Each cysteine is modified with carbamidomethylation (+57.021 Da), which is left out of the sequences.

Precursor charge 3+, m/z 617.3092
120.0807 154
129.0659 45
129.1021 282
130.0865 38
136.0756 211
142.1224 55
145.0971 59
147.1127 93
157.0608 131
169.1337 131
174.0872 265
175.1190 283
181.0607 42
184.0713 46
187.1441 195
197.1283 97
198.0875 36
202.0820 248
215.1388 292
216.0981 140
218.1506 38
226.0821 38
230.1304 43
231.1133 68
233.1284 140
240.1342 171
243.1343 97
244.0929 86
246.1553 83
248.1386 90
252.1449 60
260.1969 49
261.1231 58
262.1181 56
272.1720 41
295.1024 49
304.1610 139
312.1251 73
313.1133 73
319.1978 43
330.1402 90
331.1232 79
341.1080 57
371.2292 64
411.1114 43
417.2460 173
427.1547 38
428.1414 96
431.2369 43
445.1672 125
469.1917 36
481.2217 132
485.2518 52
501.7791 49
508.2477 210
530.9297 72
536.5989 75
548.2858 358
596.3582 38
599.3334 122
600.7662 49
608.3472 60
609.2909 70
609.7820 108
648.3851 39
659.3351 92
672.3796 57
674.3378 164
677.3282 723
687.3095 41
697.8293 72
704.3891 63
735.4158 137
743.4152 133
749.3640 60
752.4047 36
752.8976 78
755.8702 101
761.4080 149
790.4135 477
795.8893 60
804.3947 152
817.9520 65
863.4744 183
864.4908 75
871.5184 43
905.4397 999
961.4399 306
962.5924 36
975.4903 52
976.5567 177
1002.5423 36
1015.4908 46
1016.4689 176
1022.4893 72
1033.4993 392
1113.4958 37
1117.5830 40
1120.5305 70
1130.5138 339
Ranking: {"LEPYTEDMKAQIQQR": 0.90}
Modified residues: none | Elemental formula: C79H128N22O27S | Precursor error: +1.0 ppm | Matched intensity: 15% | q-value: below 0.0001 | Precursor neutral mass: 1848.906 Da | Order not shown by the fragments: L1-E2, T5-E6, Q11-I12
Fragment matches: a2 (215.14) | y1 (175.12) | Y immonium (136.08) | y11++ (674.34) | y13++ (804.39) | y6 (743.42) | y12++ (755.87) | b2 (243.13) | y13+++ (536.60) | y13-NH3++ (795.89) | y5 (672.38) | y8++ (501.78) | y7 (871.52) | y3 (431.24) | y9 (1117.58)
Likely co-fragmented peptide: NSQDIEMLER (2+, m/z 617.79): b2 (202.08) | y2 (304.16) | b3 (330.14) | y3 (417.25) | b4 (445.17) | y4 (548.29) | y5 (677.33) | y6 (790.41) | y7 (905.44) | y8 (1033.50) | y9 (1120.53)

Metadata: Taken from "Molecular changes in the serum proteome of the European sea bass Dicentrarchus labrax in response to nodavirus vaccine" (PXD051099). Origin (species): Dicentrarchus labrax. Recorded for this sample: material: blood serum. enzyme=trypsin. Instrument = Orbitrap Exploris 480.